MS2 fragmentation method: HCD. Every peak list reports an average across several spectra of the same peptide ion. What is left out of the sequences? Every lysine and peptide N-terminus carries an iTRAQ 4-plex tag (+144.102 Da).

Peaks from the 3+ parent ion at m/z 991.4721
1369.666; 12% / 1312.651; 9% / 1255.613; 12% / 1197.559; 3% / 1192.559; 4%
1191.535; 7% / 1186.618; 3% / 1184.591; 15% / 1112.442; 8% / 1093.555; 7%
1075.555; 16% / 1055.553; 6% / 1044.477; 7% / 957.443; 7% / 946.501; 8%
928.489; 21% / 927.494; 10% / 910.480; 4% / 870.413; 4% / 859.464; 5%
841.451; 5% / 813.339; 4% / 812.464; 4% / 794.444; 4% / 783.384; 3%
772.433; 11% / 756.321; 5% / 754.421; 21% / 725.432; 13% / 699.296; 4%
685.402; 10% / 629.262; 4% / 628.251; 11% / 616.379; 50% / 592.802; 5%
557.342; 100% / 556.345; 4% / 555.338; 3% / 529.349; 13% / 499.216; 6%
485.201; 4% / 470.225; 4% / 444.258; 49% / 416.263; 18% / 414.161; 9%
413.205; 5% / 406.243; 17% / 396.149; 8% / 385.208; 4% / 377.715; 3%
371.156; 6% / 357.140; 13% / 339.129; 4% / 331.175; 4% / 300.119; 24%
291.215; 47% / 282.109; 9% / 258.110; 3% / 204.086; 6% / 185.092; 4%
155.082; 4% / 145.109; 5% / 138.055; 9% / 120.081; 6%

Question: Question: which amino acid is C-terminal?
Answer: Lysine, K.

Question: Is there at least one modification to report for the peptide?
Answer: Yes, phosphorylation on S22.

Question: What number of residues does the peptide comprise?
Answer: 26 residues in total.

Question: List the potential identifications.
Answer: EGLLPASDQEAGGPSDIFSSSS[+79.9663]PLDK 98%

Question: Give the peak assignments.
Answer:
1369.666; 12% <b13> / 1312.651; 9% <b12> / 1255.613; 12% <b11> / 1197.559; 3% <unknown> / 1192.559; 4% <unknown>
1191.535; 7% <y9> / 1186.618; 3% <unknown> / 1184.591; 15% <b10> / 1112.442; 8% <unknown> / 1093.555; 7% <y9-H3PO4>
1075.555; 16% <unknown> / 1055.553; 6% <b9> / 1044.477; 7% <y8> / 957.443; 7% <y7> / 946.501; 8% <y8-H3PO4>
928.489; 21% <unknown> / 927.494; 10% <b8> / 910.480; 4% <unknown> / 870.413; 4% <y6> / 859.464; 5% <y7-H3PO4>
841.451; 5% <unknown> / 813.339; 4% <unknown> / 812.464; 4% <b7> / 794.444; 4% <b7-H2O> / 783.384; 3% <y5>
772.433; 11% <y6-H3PO4> / 756.321; 5% <unknown> / 754.421; 21% <unknown> / 725.432; 13% <b6> / 699.296; 4% <unknown>
685.402; 10% <y5-H3PO4> / 629.262; 4% <internal-PASDQE iso1> / 628.251; 11% <internal-PASDQE> / 616.379; 50% <y4> / 592.802; 5% <unknown>
557.342; 100% <b4> / 556.345; 4% <unknown> / 555.338; 3% <unknown> / 529.349; 13% <a4> / 499.216; 6% <internal-PASDQ>
485.201; 4% <unknown> / 470.225; 4% <y7-H2O²⁺> / 444.258; 49% <b3> / 416.263; 18% <a3> / 414.161; 9% <unknown>
413.205; 5% <internal-PSDI> / 406.243; 17% <y2> / 396.149; 8% <unknown> / 385.208; 4% <unknown> / 377.715; 3% <unknown>
371.156; 6% <internal-PASD> / 357.140; 13% <internal-GPSD> / 339.129; 4% <unknown> / 331.175; 4% <b2> / 300.119; 24% <internal-PSD>
291.215; 47% <y1> / 282.109; 9% <internal-PSD-H2O> / 258.110; 3% <internal-QE> / 204.086; 6% <unknown> / 185.092; 4% <internal-PS>
155.082; 4% <internal-GP> / 145.109; 5% <whole tag> / 138.055; 9% <unknown> / 120.081; 6% <imm(F)>

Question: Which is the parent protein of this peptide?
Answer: WASH complex subunit 2 (Washc2, Q6PGL7), residues 762 to 787.

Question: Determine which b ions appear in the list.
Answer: b2, b3, b4, b6, b7, b8, b9, b10, b11, b12 and b13.